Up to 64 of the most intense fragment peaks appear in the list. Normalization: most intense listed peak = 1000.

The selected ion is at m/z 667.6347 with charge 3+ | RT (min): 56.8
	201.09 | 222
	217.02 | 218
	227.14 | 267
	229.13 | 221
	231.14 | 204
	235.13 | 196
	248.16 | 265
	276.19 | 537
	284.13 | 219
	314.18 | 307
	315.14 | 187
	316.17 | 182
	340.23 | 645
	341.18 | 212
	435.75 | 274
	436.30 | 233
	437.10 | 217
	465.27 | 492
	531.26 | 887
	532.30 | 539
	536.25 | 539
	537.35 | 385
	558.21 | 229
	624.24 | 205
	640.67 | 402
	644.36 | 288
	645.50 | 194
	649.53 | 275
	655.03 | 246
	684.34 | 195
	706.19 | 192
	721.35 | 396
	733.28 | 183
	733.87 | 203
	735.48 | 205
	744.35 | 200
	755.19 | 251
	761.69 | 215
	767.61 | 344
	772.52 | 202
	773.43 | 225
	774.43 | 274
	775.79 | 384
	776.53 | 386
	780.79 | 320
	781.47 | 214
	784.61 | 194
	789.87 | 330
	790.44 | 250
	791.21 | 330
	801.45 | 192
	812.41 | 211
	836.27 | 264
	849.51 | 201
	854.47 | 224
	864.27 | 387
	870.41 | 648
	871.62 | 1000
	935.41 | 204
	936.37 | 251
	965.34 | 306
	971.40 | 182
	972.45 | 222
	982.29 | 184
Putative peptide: SSM[+15.9949]VHYDEKGEEGLFSGL
Confidence: 99%
PTMs: oxidation on M3
Molecular formula: C86H129N21O32S
Specificity: one end was not made by the enzyme
Stretches of unproven order: S1-V4, K9-G13, S16-G17
Peak labels:
	201.09 | 222 <?>
	217.02 | 218 <?>
	227.14 | 267 <?>
	229.13 | 221 <?>
	231.14 | 204 <?>
	235.13 | 196 <?>
	248.16 | 265 <?>
	276.19 | 537 <y3+>
	284.13 | 219 <?>
	314.18 | 307 <?>
	315.14 | 187 <?>
	316.17 | 182 <?>
	340.23 | 645 <?>
	341.18 | 212 <?>
	435.75 | 274 <?>
	436.30 | 233 <?>
	437.10 | 217 <?>
	465.27 | 492 <?>
	531.26 | 887 <?>
	532.30 | 539 <?>
	536.25 | 539 <y5+>
	537.35 | 385 <?>
	558.21 | 229 <b5+>
	624.24 | 205 <?>
	640.67 | 402 <y12++ or b11++>
	644.36 | 288 <?>
	645.50 | 194 <?>
	649.53 | 275 <?>
	655.03 | 246 <?>
	684.34 | 195 <?>
	706.19 | 192 <?>
	721.35 | 396 <b6+>
	733.28 | 183 <b13++>
	733.87 | 203 <?>
	735.48 | 205 <?>
	744.35 | 200 <?>
	755.19 | 251 <?>
	761.69 | 215 <?>
	767.61 | 344 <?>
	772.52 | 202 <?>
	773.43 | 225 <?>
	774.43 | 274 <?>
	775.79 | 384 <?>
	776.53 | 386 <?>
	780.79 | 320 <?>
	781.47 | 214 <?>
	784.61 | 194 <?>
	789.87 | 330 <b14++>
	790.44 | 250 <?>
	791.21 | 330 <y14++>
	801.45 | 192 <?>
	812.41 | 211 <?>
	836.27 | 264 <b7+>
	849.51 | 201 <?>
	854.47 | 224 <b15-H2O++>
	864.27 | 387 <?>
	870.41 | 648 <?>
	871.62 | 1000 <?>
	935.41 | 204 <b17++>
	936.37 | 251 <?>
	965.34 | 306 <b8+>
	971.40 | 182 <?>
	972.45 | 222 <?>
	982.29 | 184 <?>

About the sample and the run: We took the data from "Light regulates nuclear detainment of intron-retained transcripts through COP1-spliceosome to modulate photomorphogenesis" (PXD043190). In terms of species, the sample is from Arabidopsis thaliana. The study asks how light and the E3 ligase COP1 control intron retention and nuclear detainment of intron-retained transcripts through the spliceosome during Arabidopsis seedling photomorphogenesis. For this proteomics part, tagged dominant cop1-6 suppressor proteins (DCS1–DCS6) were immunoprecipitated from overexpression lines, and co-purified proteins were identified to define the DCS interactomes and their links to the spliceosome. The sample: genotype: DCS6 overexpression (YFP tag); treatment: immunoprecipitation bait DCS6 (YFP tag). The sample was digested using trypsin. How were the spectra acquired? On Orbitrap Fusion, using HCD. Fragment m/z values are accurate only to about 0.5.